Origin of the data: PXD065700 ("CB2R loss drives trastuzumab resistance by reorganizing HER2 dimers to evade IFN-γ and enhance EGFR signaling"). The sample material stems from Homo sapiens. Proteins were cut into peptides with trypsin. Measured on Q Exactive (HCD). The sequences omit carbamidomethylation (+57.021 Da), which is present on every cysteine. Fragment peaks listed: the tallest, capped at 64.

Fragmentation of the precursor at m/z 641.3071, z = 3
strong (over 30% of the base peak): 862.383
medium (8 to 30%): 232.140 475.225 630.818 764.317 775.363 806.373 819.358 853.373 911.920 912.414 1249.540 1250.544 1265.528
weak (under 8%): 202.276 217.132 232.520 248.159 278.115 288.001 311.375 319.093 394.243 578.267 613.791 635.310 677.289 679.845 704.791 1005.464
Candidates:
1) VVSSQRPFQESSDNEGR [0.99]
Modifications: none | Formula: C78H124N26O31 | Bonds covered: 8 of 16 | Species: Homo sapiens | Order taken from the database: Q5-R6, P7-E10, S12-D13, N14-E15, G16-R17
Ions assigned: 232.140 -> y2, 475.225 -> y4, 677.289 -> y6, 764.317 -> y7, 1265.528 -> y11, 775.363 -> y13 2+, 862.383 -> y15 2+, 911.920 -> y16 2+, 853.373 -> y15-H2O 2+, 635.310 -> parent-H2O 3+, 912.414 -> y16 2+ M+1